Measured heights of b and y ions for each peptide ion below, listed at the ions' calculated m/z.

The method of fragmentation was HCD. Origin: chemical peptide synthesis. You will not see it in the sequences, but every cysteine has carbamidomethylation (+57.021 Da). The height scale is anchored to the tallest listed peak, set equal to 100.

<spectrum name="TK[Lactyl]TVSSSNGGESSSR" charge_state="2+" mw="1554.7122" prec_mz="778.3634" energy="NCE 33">
<MZ>175.1190 302.1711 349.1830 403.2187 436.2150 622.2791 679.3005</MZ>
<ab>12 100 7 77 15 7 67</ab>
<label>"y1+" "b2+" "y3+" "b3+" "y4+" "y6+" "y7+"</label>
</spectrum>

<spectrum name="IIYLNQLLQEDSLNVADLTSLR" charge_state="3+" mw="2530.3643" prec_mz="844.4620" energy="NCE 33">
<MZ>175.1190 227.1754 288.2030 375.2350 390.2387 476.2827 503.3228 589.3668 617.3657 704.3937 745.4243 775.4308 858.5084 874.4993 971.5924 988.5422 1099.6510 1101.6262 1188.6583 1228.6936 1303.6852 1430.7526 1432.7278 1560.7864 1673.8705</MZ>
<ab>16 27 4 15 23 18 5 46 5 40 22 100 18 32 5 63 4 11 10 2 10 1 9 3 2</ab>
<label>"y1+" "b2+" "y2+" "y3+" "b3+" "y4+" "b4+" "y5+" "b5+" "y6+" "b6+" "y7+" "b7+" "y8+" "b8+" "y9+" "b9+" "y10+" "y11+" "b10+" "y12+" "b12+" "y13+" "y14+" "y15+"</label>
</spectrum>

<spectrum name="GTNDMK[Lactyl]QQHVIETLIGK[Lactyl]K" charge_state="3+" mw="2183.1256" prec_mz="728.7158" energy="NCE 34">
<MZ>147.1128 159.0764 273.1194 347.2289 360.1551 388.1463 404.2504 487.3000 517.3344 519.1868 556.7431 605.3637 630.4185 719.3029 731.4662 733.4223 833.4803 834.4065 860.5088 899.0005 956.5140 973.5928 1019.5173 1072.6613 1112.4789 1209.7201 1211.5474 1337.7787 1465.8373</MZ>
<ab>32 28 6 43 2 16 100 3 51 3 4 18 20 3 38 6 52 2 40 37 29 73 3 30 2 32 2 14 5</ab>
<label>"y1+" "b2+" "b3+" "y2+" "b6++" "b4+" "y3+" "y8++" "y4+" "b5+" "b9++" "y10++" "y5+" "b6+" "y6+" "y12++" "y13++" "b14++" "y7+" "y14++" "y15++" "y8+" "b17++" "y9+" "b9+" "y10+" "b10+" "y11+" "y12+"</label>
</spectrum>

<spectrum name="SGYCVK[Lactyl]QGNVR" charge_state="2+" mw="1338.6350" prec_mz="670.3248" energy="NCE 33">
<MZ>145.0608 175.1190 274.1874 308.1241 388.2303 445.2518 573.3104 626.8088 773.4265 872.4948 1252.6102</MZ>
<ab>4 35 6 15 6 36 50 3 100 57 2</ab>
<label>"b2+" "y1+" "y2+" "b3+" "y3+" "y4+" "y5+" "y10++" "y6+" "y7+" "y10+"</label>
</spectrum>

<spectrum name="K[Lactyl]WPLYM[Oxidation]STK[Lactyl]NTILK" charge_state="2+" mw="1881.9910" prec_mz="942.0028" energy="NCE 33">
<MZ>147.1128 260.1969 373.2809 387.2027 474.3286 484.2554 562.3050 588.3715 597.3395 643.8367 748.9051 760.4028 788.4876 841.9448 889.5353 976.5673 1095.5179 1123.6028 1286.6660 1399.7501 1496.8029</MZ>
<ab>34 43 9 98 13 18 4 22 6 11 73 5 18 9 26 64 6 43 59 17 100</ab>
<label>"y1+" "y2+" "y3+" "b2+" "y4+" "b3+" "y9++" "y5+" "b4+" "y10++" "y12++" "b5+" "y6+" "y13++" "y7+" "y8+" "b8+" "y9+" "y10+" "y11+" "y12+"</label>
</spectrum>

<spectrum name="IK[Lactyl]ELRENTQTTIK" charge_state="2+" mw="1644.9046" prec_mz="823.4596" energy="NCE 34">
<MZ>147.1128 260.1969 314.2074 361.2445 443.2500 462.2922 528.7878 592.8171 602.3383 643.3409 712.4352 805.4414 955.5207 1056.5684 1184.6270 1203.6692 1285.6747 1332.7118 1386.7223 1499.8064</MZ>
<ab>100 73 60 55 42 22 21 42 26 17 18 24 16 45 75 13 33 20 74 36</ab>
<label>"y1+" "y2+" "b2+" "y3+" "b3+" "y4+" "b8++" "b9++" "y10++" "b10++" "b5+" "y7+" "b7+" "b8+" "b9+" "y10+" "b10+" "y11+" "b11+" "b12+"</label>
</spectrum>

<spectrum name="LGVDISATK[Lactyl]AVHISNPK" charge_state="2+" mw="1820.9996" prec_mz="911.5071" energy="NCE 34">
<MZ>147.1128 171.1128 244.1656 270.1812 358.2085 385.2082 445.2405 498.2922 558.3246 662.8646 695.3835 719.4066 794.4519 865.4890 1065.6051 1166.6528 1237.6899 1264.6896 1324.7219 1437.8060 1552.8330</MZ>
<ab>21 15 52 15 12 96 24 6 12 7 57 8 31 34 25 34 40 9 100 11 12</ab>
<label>"y1+" "b2+" "y2+" "b3+" "y3+" "b4+" "y4+" "b5+" "y5+" "y12++" "y6+" "y13++" "y7+" "y8+" "y9+" "y10+" "y11+" "b12+" "y12+" "y13+" "y14+"</label>
</spectrum>

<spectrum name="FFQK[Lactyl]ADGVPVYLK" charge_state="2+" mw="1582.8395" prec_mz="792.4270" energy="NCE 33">
<MZ>147.1128 260.1969 295.1441 405.1951 423.2027 423.2602 522.3286 581.3293 619.3813 623.3188 694.3559 718.4498 775.4713 866.4043 890.4982 961.5353 965.4727 1161.6514 1289.7100 1436.7784</MZ>
<ab>19 14 17 1 16 29 2 1 100 8 2 4 21 3 29 50 4 25 7 1</ab>
<label>"y1+" "y2+" "b2+" "b6++" "b3+" "y3+" "y4+" "y10++" "y5+" "b4+" "b5+" "y6+" "y7+" "b7+" "y8+" "y9+" "b8+" "y10+" "y11+" "y12+"</label>
</spectrum>